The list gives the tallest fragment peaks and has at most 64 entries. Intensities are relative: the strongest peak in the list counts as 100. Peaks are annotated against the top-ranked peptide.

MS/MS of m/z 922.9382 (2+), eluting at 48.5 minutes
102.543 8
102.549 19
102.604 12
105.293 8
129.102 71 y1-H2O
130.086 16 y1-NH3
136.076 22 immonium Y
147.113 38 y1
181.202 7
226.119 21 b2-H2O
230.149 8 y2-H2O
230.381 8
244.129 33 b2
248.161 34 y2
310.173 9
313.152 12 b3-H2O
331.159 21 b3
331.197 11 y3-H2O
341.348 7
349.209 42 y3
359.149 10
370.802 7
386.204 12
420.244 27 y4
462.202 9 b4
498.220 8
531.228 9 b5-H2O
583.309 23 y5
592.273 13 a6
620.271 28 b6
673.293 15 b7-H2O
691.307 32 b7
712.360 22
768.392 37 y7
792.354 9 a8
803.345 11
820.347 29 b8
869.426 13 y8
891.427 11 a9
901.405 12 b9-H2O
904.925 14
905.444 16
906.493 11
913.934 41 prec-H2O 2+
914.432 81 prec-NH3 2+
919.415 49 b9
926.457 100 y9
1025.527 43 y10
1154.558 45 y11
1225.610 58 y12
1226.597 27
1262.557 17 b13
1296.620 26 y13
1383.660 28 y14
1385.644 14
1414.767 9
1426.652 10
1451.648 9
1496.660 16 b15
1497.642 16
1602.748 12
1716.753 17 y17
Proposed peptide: KDSMSAAEVGTGQYATTK
Probability correct: 0.99
Close rivals: none in contention
Modifications: none
Molecular formula: C76H125N21O30S
Calculated mass: 1843.8622 Da
Precursor error: -0.2 ppm
Intensity explained: 80%
Bond coverage: 16 of 17
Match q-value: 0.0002
Neutral mass: 1843.862 Da
Order taken from the database: G12-Q13

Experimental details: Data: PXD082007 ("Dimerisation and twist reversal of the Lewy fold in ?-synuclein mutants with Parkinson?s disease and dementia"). Taxon: Homo sapiens. Digested with trypsin. The technique used to fragment the peptides was HCD.